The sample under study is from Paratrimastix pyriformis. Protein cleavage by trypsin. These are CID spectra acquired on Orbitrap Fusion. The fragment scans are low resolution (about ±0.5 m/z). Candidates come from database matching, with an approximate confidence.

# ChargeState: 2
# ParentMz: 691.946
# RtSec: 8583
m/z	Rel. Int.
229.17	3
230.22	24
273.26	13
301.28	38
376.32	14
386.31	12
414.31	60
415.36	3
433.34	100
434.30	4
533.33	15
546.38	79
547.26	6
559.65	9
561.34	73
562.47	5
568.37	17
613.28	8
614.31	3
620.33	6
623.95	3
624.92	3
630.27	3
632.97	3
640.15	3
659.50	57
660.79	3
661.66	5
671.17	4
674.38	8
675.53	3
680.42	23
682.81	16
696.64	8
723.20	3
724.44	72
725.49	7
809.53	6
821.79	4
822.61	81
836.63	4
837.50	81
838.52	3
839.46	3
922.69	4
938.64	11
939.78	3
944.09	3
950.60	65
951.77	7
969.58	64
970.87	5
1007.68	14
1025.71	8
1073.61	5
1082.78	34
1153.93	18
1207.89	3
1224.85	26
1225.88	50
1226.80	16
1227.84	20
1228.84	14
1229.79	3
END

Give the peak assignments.
273.26 a1+, 301.28 b1+, 376.32 y1+, 386.31 a2+, 414.31 b2+, 433.34 y2+, 434.30 y2+ iso1, 533.33 a3+, 546.38 y3+, 547.26 y3+ iso1, 561.34 b3+, 562.47 b3+ iso1, 659.50 y4+, 682.81 precursor-H2O++, 724.44 b4+, 725.49 b4+ iso1, 809.53 a5+, 822.61 y5+, 837.50 b5+, 838.52 b5+ iso1, 922.69 a6+, 950.60 b6+, 951.77 b6+ iso1, 969.58 y6+, 1007.68 b7+, 1082.78 y7+

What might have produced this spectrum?
1. [TMT6plex]-ALFYLLGK[TMT6plex] (prob. 0.99)

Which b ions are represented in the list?
b1, b2, b3, b4, b5, b6 and b7.

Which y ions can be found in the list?
y1, y2, y3, y4, y5, y6 and y7.

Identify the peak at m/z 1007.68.
Assignment for m/z 1007.68: b7+, i.e. the first 7 residues (ALFYLLG), charge 1+.

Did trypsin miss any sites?
Missed sites: 0.